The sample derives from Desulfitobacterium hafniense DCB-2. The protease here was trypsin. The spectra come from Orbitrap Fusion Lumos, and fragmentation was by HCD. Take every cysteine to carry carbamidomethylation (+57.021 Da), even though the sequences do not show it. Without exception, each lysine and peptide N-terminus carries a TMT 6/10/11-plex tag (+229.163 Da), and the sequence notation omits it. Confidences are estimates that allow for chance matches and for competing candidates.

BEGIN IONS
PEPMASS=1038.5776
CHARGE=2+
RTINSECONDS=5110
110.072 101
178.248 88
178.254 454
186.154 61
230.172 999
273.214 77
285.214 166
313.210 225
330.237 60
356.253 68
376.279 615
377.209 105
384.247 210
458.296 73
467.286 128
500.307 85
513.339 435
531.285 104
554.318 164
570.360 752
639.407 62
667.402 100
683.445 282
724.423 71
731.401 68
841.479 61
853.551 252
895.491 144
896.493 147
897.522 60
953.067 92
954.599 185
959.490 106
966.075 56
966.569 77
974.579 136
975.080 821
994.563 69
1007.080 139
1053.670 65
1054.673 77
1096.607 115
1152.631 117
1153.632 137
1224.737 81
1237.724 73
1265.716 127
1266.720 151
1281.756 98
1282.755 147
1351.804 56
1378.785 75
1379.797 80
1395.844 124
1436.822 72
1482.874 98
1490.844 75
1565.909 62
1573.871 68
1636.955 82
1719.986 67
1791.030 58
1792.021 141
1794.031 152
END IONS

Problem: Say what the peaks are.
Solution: y1 = 376.279, y2 = 513.339, y3 = 570.360, y4 = 683.445, y6 = 853.551, y7 = 954.599, y8 = 1053.670, y10 = 1224.737, y11 = 1281.756, b1 = 377.209, y15-H2O++ = 841.479, b2-CH4SO = 384.247, b3-CH4SO = 531.285, b5-CH4SO = 731.401, b8-CH4SO = 959.490, imm(H) = 110.072, tag ion = 230.172, y8 13C = 1054.673, y11 13C = 1282.755

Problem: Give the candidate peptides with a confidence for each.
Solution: M[+15.9949]AM[+15.9949]SLGGNVTGLLGHK
Probability correct: 99%

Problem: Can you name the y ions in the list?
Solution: y1, y2, y3, y4, y6, y7, y8, y10 and y11.

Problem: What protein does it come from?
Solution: FAD linked oxidase domain protein (Dhaf_4383, B8FVI6), residues 375 to 390.